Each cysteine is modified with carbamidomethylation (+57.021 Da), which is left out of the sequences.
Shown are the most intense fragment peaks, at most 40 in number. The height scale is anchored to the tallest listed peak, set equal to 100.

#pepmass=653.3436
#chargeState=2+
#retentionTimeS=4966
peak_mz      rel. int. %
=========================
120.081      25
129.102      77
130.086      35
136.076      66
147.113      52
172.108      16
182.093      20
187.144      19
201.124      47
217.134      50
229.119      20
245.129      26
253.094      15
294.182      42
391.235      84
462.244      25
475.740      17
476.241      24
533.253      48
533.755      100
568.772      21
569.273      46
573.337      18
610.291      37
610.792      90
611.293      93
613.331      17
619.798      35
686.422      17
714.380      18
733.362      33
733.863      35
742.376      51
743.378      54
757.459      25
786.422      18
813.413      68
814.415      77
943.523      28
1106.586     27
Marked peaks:
ion	m/z
y5	573.337
y6 +L	686.422
y7 +A	757.459
y9 +GE	943.523
y10 +Y	1106.586
b2-H2O	182.093
b8-H2O	814.415
a2	172.108
imm. Y	136.076
Likeliest peptide: QAYGEALVELGR, probability 90%
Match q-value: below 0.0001
From protein: Transketolase, pyridine binding domain protein (tkt2, D5RFZ1)
Residues: 8-19
Likely co-fragmented peptide: DIIRDEAHDATLNVPFK [z=3] - y1 147.113, b2 229.119, y2 294.182, y3 391.235, b5 613.331, b6 742.376, b7 813.413

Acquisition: The biological material was derived from Fusobacterium nucleatum subsp. nucleatum ATCC 23726. The sample: strain: ATCC 23726; material: cells; genome: NZ_CP028109.1. The digest was prepared with trypsin. MS/MS on Orbitrap Fusion, fragmentation by HCD.